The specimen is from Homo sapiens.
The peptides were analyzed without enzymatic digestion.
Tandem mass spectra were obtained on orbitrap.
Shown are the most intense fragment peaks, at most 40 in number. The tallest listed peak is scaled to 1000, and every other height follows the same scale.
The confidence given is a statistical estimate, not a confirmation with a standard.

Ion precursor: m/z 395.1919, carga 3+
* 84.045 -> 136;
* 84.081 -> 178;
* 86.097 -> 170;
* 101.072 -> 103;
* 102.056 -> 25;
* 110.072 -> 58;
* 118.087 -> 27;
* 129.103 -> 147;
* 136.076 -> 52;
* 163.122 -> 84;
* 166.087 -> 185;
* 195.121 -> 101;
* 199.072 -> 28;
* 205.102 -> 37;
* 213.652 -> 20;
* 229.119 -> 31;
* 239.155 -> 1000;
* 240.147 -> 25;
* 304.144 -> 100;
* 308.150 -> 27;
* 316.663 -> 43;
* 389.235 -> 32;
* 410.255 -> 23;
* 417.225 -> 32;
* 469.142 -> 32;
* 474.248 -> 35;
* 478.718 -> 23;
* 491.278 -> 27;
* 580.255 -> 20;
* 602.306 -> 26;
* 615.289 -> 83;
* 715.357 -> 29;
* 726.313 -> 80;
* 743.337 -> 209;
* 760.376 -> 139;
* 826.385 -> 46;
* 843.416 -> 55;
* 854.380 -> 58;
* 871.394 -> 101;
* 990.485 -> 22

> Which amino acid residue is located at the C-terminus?
Residue: phenylalanine (F).

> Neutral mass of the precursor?
1182.554 Da, found by subtracting 1.00728 from the m/z and multiplying the difference by 3.

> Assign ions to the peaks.
84.045 (imm E-18), 84.081 (imm K-17), 101.072 (imm Q), 102.056 (imm E), 110.072 (imm H), 136.076 (imm Y), 166.087 (y1), 308.150 (b5(2+)), 615.289 (b5), 715.357 (a6), 726.313 (b6-17), 743.337 (b6), 843.416 (a7), 854.380 (b7-17), 871.394 (b7)

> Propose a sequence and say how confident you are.
KYEGHQQFF
Estimated confidence: 0.98

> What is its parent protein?
E3 ubiquitin-protein ligase SIAH2 (SIAH2, O43255), residues 238 to 246.

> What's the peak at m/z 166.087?
The signal at m/z 166.087 corresponds to y1, namely the last residue (F), charge 1+.

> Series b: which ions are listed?
b5, b6 and b7.

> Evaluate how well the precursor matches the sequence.
m/z (calc) = 395.1892; error = +6.8 ppm.